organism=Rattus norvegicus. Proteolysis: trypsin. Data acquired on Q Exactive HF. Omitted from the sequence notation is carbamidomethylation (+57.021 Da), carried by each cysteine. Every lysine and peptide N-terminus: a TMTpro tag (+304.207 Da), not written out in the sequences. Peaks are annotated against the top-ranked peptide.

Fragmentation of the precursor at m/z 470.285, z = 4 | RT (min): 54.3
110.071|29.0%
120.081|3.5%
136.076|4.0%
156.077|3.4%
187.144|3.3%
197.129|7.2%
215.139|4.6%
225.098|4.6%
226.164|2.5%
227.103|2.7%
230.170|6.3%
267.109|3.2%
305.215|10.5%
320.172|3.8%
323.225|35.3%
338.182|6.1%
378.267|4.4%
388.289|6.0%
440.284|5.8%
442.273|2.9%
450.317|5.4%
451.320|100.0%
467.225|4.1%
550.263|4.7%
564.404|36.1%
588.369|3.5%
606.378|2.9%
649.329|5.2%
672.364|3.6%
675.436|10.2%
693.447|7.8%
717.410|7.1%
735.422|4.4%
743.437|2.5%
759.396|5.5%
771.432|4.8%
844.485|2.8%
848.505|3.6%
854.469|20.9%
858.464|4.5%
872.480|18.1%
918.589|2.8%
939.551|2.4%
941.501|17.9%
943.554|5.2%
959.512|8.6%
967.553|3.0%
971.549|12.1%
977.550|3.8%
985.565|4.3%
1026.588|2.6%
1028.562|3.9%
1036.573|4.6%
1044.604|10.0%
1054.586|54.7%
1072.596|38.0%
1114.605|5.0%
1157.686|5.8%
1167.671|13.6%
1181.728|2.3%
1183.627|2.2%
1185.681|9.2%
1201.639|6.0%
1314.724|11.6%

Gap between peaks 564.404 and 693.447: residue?
The two peaks differ by 129.043; this matches glutamate (E), residue mass 129.043.

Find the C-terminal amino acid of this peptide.
That is lysine (K).

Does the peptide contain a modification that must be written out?
None to report.

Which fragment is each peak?
451.320 y1 +K
226.164 y1 2+
564.404 y2 +L
693.447 y3 +E
771.432 b4
872.480 b5 +T
971.549 b6 +V
1072.596 b7 +T
1185.681 b8 +I
1314.724 b9 +E
675.436 y3-H2O
854.469 b5-H2O
1054.586 b7-H2O
1167.671 b8-H2O
743.437 a4
844.485 a5
943.554 a6
1044.604 a7
1157.686 a8
187.144 internal TI-CO
197.129 internal TI-H2O
215.139 internal TI
225.098 internal SH
267.109 internal HE
467.225 internal HETV
110.071 H immonium
305.215 intact tag

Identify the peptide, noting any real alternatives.
1) LSHETVTIELK (prob. 99%)

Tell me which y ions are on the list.
y1, y2 and y3.